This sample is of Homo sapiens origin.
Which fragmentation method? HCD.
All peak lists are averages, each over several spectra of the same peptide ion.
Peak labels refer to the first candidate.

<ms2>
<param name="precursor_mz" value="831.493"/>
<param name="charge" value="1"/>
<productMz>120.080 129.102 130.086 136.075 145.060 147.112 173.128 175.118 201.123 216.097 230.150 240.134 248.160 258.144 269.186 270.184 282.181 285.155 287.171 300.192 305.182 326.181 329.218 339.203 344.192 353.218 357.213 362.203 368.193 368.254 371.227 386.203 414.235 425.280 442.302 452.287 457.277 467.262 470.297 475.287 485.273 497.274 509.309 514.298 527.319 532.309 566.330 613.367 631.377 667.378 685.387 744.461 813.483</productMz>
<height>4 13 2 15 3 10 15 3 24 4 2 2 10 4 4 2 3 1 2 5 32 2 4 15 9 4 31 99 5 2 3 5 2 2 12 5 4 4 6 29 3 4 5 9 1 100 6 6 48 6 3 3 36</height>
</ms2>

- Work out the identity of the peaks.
  - y1 +K, 147.112
- y2 +T, 248.160
- y3 +G, 305.182
- y4 +G, 362.203
- y5 +L, 475.287
- y6 +G, 532.309
- y7 +V, 631.377
- y8 +L, 744.461
- b2 +SL, 201.123
- b3 +V, 300.192
- b4 +G, 357.213
- b5 +L, 470.297
- b6 +G, 527.319
- b8 +GT, 685.387
- y1-18, 129.102
- y2-18, 230.150
- y3-18, 287.171
- y4-18, 344.192
- y5-18, 457.277
- y6-18, 514.298
- y7-18, 613.367
- b4-18, 339.203
- b5-18, 452.287
- b6-18, 509.309
- b7-18, 566.330
- b8-18, 667.378
- a2, 173.128
- a4, 329.218
- a5, 442.302
- p-18, 813.483
- internal-GGT, 216.097
- internal-LVG, 270.184
- internal-GLGG, 285.155

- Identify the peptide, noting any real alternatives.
  SLVGLGGTK
Confidence: almost certain

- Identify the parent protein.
  Keratin, type II cytoskeletal 2 epidermal (KRT2, P35908), residues 62 to 70.